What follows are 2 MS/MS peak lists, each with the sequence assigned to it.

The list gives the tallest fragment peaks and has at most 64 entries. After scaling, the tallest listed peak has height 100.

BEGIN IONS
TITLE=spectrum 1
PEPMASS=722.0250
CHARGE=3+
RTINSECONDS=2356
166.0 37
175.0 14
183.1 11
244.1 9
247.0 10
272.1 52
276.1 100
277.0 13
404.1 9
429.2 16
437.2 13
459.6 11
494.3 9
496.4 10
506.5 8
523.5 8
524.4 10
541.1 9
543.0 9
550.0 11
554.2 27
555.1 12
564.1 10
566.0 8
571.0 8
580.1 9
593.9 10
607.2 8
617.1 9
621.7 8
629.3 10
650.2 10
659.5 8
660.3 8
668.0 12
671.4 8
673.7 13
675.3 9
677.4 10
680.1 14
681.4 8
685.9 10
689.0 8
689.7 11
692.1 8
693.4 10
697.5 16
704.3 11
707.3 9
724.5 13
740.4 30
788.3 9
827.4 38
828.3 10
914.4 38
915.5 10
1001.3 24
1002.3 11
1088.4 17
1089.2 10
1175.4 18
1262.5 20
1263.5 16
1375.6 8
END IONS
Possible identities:
* VM(ox)GDKKLISSSSSSSVYDTR selected as M+1 | 99%
Peak assignments: y1 = 175.0, b2 = 247.0, y2 = 276.1, y4 = 554.2, y4 M+1 = 555.1, b6 = 675.3, y6 = 740.4, b7 = 788.3, y7 = 827.4, y7 M+1 = 828.3, y8 = 914.4, y8 M+1 = 915.5, y9 = 1001.3, y9 M+1 = 1002.3, y10 = 1088.4, y10 M+1 = 1089.2, y11 = 1175.4, y12 = 1262.5, y12 M+1 = 1263.5, y13 = 1375.6

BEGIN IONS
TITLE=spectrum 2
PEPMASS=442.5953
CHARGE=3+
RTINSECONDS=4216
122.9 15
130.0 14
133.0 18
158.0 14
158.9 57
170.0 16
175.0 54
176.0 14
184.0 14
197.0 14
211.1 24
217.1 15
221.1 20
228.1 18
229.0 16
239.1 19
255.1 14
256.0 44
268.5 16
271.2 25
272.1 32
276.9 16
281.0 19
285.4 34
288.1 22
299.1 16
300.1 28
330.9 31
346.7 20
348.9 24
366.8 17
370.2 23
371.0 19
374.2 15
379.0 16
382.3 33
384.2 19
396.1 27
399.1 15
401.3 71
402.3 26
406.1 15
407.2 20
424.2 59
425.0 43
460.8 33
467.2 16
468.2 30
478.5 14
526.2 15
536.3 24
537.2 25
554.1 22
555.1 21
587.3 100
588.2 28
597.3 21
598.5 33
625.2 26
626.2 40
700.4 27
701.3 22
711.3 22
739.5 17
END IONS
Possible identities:
* RVPN(deam)SALWLLR | 95%
Peak assignments: y1-NH3 = 158.0, imm. W = 158.9, y1 = 175.0, a2 = 228.1, b2-NH3 = 239.1, b2 = 256.0, y2 = 288.1, b7++ = 370.2, y3 = 401.3, y3 M+1 = 402.3, b4 = 468.2, y9++ = 536.3, b5-H2O = 537.2, y4 = 587.3, y4 M+1 = 588.2, b6 = 626.2, y5 = 700.4

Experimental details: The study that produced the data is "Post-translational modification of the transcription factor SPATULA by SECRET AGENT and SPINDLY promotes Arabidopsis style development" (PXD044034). Sample species: Arabidopsis thaliana. Recorded for this sample: material: inflorescence. Proteins were proteolysed with trypsin. Setup: Orbitrap Fusion, HCD. The fragment scans are low resolution (about ±0.5 m/z).